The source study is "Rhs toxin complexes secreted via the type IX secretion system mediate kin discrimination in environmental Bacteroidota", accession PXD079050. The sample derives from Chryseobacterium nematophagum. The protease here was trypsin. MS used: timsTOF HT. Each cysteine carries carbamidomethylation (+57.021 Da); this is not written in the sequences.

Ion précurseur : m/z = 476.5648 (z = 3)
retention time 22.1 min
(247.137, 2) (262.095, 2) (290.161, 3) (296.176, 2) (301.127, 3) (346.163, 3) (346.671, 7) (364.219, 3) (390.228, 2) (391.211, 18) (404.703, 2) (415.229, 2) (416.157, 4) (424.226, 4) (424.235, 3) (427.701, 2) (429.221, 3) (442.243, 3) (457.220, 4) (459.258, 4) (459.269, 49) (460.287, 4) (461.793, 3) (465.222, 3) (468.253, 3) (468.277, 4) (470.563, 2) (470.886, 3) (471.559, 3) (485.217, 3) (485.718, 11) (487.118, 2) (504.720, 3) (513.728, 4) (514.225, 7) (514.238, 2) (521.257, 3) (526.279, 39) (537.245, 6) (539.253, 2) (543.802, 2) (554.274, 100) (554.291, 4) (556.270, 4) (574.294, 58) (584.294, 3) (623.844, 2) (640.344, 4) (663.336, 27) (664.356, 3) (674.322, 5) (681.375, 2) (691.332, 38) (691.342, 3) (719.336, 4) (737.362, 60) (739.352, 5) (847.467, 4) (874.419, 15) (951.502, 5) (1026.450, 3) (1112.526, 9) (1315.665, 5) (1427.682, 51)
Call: RYAYHYDGLNR, secure
Molecular formula: C64H90N20O18
Error: -1.1 ppm
Explained intensity: 75%
Backbone bonds with an ion: 6 of 10
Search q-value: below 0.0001
Peaks accounted for:
459.269	y4+
574.294	y5+
737.362	y6+
874.419	y7+
391.211	b3+
554.274	b4+
691.332	b5+
346.163	b5++
427.701	b6++
485.217	b7++
1026.450	b8+
513.728	b8++
442.243	y4-NH3+
537.245	b4-NH3+
504.720	b8-H2O++
526.279	a4+
663.336	a5+
470.563	precursor-H2O+++
470.886	precursor-NH3+++
1427.682	precursor+
416.157	HYD internal